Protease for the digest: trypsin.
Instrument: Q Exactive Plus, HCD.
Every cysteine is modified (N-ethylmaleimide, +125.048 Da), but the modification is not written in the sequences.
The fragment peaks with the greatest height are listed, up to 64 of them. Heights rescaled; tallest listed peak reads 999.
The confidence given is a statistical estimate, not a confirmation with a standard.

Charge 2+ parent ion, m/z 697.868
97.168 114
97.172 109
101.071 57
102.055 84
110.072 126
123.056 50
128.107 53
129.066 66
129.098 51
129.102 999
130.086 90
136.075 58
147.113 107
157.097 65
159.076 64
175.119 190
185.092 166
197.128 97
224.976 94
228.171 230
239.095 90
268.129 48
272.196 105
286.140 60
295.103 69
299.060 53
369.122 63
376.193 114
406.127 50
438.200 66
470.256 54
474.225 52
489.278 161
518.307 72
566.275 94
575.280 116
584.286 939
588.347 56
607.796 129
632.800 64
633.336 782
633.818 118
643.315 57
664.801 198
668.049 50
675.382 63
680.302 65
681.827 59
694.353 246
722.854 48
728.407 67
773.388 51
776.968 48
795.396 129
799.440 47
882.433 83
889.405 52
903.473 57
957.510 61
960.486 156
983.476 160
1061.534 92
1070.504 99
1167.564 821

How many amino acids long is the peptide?
13 residues.

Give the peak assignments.
y1 175.119 | b2 228.171 | int PST-H2O 268.129 | int PST 286.140 | y11-H2O 2+ 575.280 | y11 2+ 584.286 | y12 2+ 633.818 | y6 694.353 | y7 795.396 | y8 882.433 | y9 983.476 | y10 1070.504 | y11 1167.564

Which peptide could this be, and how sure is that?
  KVPSTSTPSFSTR (99%)

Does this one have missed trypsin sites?
Missed cleavage count: 1; located after K1.

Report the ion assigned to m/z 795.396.
The annotation at m/z 795.396 is y7, which stands for the last 7 residues (TPSFSTR), charge 1+.

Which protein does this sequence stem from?
205 kDa microtubule-associated protein (Map205, P23226), residues 1001 to 1013.

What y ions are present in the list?
y1, y6, y7, y8, y9, y10, y11 and y12.